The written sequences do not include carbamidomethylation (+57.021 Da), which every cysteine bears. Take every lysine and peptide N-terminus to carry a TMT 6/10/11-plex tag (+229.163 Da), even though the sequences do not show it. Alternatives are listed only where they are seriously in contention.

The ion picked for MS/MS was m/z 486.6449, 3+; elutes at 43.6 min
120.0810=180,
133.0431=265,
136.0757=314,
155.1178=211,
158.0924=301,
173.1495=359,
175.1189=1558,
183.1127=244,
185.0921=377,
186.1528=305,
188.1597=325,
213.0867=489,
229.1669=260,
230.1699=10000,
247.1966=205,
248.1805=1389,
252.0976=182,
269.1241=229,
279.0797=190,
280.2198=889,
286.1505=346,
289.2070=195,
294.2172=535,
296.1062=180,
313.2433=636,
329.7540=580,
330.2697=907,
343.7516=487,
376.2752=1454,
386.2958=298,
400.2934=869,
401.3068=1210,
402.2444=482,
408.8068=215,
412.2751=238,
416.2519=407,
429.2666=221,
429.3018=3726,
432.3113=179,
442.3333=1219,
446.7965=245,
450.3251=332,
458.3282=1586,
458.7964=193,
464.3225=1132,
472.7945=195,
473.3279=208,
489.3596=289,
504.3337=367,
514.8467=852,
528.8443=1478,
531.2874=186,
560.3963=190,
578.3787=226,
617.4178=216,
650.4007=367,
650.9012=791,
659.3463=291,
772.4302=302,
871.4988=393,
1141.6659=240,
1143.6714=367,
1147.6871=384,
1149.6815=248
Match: KVLQEVQR, very strong
Modified residues: only the fixed ones; Molecular formula: C59[13C]8H118N16[15N]2O17; Share of listed intensity explained: 42%; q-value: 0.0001; Organism: Mus musculus; Precursor neutral mass: 1456.913 Da
Annotated peaks: y1-NH3 158.09 | y1 175.12 | cleaved tag 230.17 | y2-NH3 286.15 | b1^2 294.22 | b2^2 343.75 | b3^2 400.29 | y3 402.24 | b4^2 464.32 | b5^2 528.84 | y4 531.29 | b6^2 578.38 | y5 659.35 | y6 772.43 | y7 871.50

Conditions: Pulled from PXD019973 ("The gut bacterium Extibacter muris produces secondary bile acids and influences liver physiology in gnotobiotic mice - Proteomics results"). The sample was obtained from Mus musculus. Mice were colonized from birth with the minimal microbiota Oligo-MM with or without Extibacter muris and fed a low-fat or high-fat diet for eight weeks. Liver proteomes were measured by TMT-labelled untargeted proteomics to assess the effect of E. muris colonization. Experimental condition: material: liver. The digesting enzyme was trypsin. MS/MS acquired on Q Exactive HF.